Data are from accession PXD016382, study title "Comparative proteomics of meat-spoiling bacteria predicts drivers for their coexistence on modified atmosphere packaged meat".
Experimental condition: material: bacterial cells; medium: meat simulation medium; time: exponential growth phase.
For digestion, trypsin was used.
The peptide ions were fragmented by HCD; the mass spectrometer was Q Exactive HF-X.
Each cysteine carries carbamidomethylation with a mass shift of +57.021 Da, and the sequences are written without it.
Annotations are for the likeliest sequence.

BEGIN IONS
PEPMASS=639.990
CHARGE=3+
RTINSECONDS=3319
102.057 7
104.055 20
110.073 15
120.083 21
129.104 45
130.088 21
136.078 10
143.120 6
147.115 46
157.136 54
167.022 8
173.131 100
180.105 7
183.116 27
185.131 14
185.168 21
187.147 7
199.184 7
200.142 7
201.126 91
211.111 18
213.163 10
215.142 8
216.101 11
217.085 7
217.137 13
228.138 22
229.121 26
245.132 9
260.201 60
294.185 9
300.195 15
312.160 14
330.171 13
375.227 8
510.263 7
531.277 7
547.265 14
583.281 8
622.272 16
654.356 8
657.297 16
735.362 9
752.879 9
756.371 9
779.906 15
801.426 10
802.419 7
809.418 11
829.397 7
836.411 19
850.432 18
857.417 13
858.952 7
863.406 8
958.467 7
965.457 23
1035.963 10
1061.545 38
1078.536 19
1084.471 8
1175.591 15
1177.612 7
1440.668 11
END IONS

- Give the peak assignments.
  y1 +K (147.12), y2 +F (294.19), y4 +SE (510.26), y5 +M(ox) (657.30), y6 +V (756.37), y7 +T (857.42), y8 +T (958.47), y13++ (779.91), b2 +EV (229.12), b9 (1061.55), b9++ (531.28), y1-H2O (129.10), y1-NH3 (130.09), b2-H2O (211.11), b7-H2O (829.40), a1 (102.06), a2 (201.13), internal DLT-H2O (312.16), internal DLT (330.17), immonium M (104.06), immonium F (120.08)

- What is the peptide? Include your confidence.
  EVMPFKDLTTVM(ox)SEFK (99%)

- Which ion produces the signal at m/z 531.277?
  For m/z 531.277, the assignment is b9++: the first 9 residues (EVMPFKDLT), charge 2+.

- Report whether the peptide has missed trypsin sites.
  1, located after K6.

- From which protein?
  Probable DNA-directed RNA polymerase subunit delta (rpoE, A0A1D2LST6, Brochothrix thermosphacta), residues 29 to 44.

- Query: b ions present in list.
  b2 and b9.